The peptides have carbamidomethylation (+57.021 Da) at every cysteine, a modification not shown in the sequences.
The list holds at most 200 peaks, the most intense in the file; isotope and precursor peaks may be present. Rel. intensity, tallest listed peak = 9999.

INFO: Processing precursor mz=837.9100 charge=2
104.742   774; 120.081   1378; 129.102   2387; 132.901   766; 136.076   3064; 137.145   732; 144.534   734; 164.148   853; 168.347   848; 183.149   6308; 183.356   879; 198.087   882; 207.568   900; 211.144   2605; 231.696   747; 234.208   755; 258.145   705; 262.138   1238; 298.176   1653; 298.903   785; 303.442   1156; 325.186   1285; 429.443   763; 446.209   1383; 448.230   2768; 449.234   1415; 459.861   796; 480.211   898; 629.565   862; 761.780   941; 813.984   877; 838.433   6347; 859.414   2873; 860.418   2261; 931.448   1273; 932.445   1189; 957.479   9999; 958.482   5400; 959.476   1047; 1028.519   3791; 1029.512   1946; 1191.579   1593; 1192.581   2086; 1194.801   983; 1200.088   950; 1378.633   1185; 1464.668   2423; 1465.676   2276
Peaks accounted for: 957.479 -> y8, 183.149 -> a2, 958.482 -> y8 isotope, 1028.519 -> y9, 136.076 -> Imm-Y, 448.230 -> y3, 211.144 -> b2, 1464.668 -> y13, 1465.676 -> y13 isotope, 1192.581 -> y10 isotope, 298.176 -> b3, 1191.579 -> y10, 449.234 -> y3 isotope, 258.145 -> internal-LSG
Plausible peptides:
* PLSGEYAPSPLDWSR, 0.90
Modified residues: none
Precursor mass error: +0.3 ppm
Explained intensity: 51%
Protein match: F420H(2)-dependent quinone reductase Rv1558 (Rv1558, P9WP11)
Residues: 2-16
Protein's organism: Mycobacterium tuberculosis
Observed mass: 1673.805 Da
Order not shown by the fragments: P1-L2, G4-E5, P8-D12, W13-R15

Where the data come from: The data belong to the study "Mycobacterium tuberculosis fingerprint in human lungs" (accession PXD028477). The study covers Homo sapiens and Mycobacterium tuberculosis H37Rv. Conditions of this sample: material: exhaled breath condensate; extract: total protein, trypsin digest. Digestion protease: trypsin. Instrument = Q Exactive HF-X.